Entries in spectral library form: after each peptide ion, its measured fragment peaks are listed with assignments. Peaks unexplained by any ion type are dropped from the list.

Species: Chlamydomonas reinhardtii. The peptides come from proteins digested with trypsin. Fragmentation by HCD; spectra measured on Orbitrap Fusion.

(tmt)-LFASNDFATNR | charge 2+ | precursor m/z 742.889
112.087[3] immonium R-NH3
120.081[17] immonium F
158.092[4] y1-NH3
175.119[24] y1
230.170[62] intact tag
272.135[11] y2-NH3
315.260[30] a1
343.255[53] b1
373.185[8] y3-NH3
444.219[3] y4-NH3
461.248[6] y4
462.330[5] a2
490.324[27] b2
533.368[3] a3
561.360[19] b3
590.304[3] y5-H2O
591.292[4] y5-NH3
608.316[90] y5
648.394[11] b4
723.346[6] y6
733.886[15] precursor-H2O++
734.377[29] precursor-NH3++
762.439[7] b5
820.358[3] y7-NH3
837.385[6] y7
860.439[3] b6-NH3
877.464[100] b6
924.418[21] y8
995.456[32] y9
1024.533[22] b7
1095.570[19] b8
1125.498[7] y10-NH3
1142.523[67] y10
1178.614[4] b9-H2O
1293.645[3] b10-NH3
Probability correct: 0.99

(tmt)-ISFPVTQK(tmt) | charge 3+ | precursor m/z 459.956
120.081[5] immonium F
169.134[3] int PV-CO
197.129[1] int PV
230.115[2] int TQ
230.171[7] intact tag
244.158[3] y2-NH3++
252.671[1] y2++
280.166[1] int PVT-H2O
294.682[1] y3-NH3++
298.176[1] int PVT
303.196[2] y3++
315.260[2] a1
343.255[4] b1
376.276[26] y1
392.251[2] y5-H2O++
412.276[3] b2-H2O
430.287[19] b2
453.952[1] precursor-H2O+++
486.324[2] y2-H2O
487.309[9] y2-NH3
504.335[21] y2
549.361[13] a3
559.345[9] b3-H2O
577.356[100] b3
587.374[2] y3-H2O
588.359[2] y3-NH3
605.383[52] y3
674.409[4] b4
686.442[2] y4-H2O
687.429[1] y4-NH3
704.453[5] y4
745.483[5] a5
773.478[11] b5
874.522[1] b6
Probability correct: 0.99

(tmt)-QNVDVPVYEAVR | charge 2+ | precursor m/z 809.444
136.076[24] immonium Y
175.119[48] y1
230.171[88] intact tag
330.236[19] a1
345.224[24] y3
358.231[30] b1
360.193[11] y6-NH3++
472.275[24] b2
543.345[12] a3
571.343[14] b3
637.339[13] y5
686.370[95] b4
785.438[73] b5
800.424[18] precursor-H2O++
800.934[70] precursor-NH3++
833.452[45] y7
932.524[100] y8
981.559[37] b7
1047.554[32] y9
1146.634[12] y10
1260.653[45] y11
1273.657[15] b9
Probability correct: 0.99

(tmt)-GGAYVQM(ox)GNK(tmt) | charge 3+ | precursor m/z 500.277
101.071[3] immonium Q
136.076[12] immonium Y
230.171[26] intact tag
344.213[4] b2
376.276[25] y1
387.257[4] a3
415.251[34] b3
478.946[5] precursor-CH4SO+++
490.320[11] y2
530.317[6] y3-NH3
547.341[50] y3
550.323[15] a4
578.314[100] b4
630.378[20] y4-CH4SO
649.390[11] a5
677.384[42] b5
694.380[12] y4
758.437[4] y5-CH4SO
805.438[15] b6
Probability correct: 0.99

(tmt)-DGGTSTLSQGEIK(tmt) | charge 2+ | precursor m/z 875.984
230.170[76] intact tag
345.198[53] b1
376.276[90] y1
402.218[12] b2
459.240[14] b3
489.360[55] y2
532.293[10] a4
560.288[27] b4
618.404[11] y3
629.311[4] b5-H2O
647.322[25] b5
675.425[56] y4
720.373[12] a6
730.359[14] b6-H2O
748.370[41] b6
785.472[4] y5-H2O
803.483[28] y5
833.459[12] a7
843.440[10] b7-H2O
861.457[56] b7
866.980[100] precursor-H2O++
890.516[74] y6
920.487[5] a8
930.473[8] b8-H2O
948.487[27] b8
1003.602[29] y7
1058.536[10] b9-H2O
1076.545[30] b9
1104.648[21] y8
1133.563[15] b10
1191.681[23] y9
1234.615[11] a11
1262.609[54] b11
1292.718[7] y10
1347.691[5] a12
1349.743[8] y11
1375.692[25] b12
1406.772[22] y12
Probability correct: 0.99

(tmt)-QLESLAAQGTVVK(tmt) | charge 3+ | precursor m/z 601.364
143.082[3] int AA
173.128[3] int SL-CO
186.088[3] int QG
200.103[7] int AQ
201.123[2] int SL
230.171[6] intact tag
271.142[2] int AAQ
357.740[3] y5-H2O++
358.229[4] b1
376.276[46] y1
421.769[4] y6-H2O++
471.317[5] b2
475.345[100] y2
574.414[29] y3
595.364[2] precursor-H2O+++
669.379[22] b4-H2O
675.462[16] y4
687.389[43] b4
714.473[18] y5-H2O
732.484[44] y5
772.477[6] a5
782.464[9] b5-H2O
800.473[53] b5
842.532[6] y6-H2O
843.520[10] y6-NH3
853.505[2] b6-H2O
860.544[9] y6
871.511[65] b6
913.569[3] y7-H2O
914.555[4] y7-NH3
931.583[4] y7
942.548[42] b7
1070.605[8] b8
1127.624[3] b9
1210.670[6] b10-H2O
Probability correct: 0.99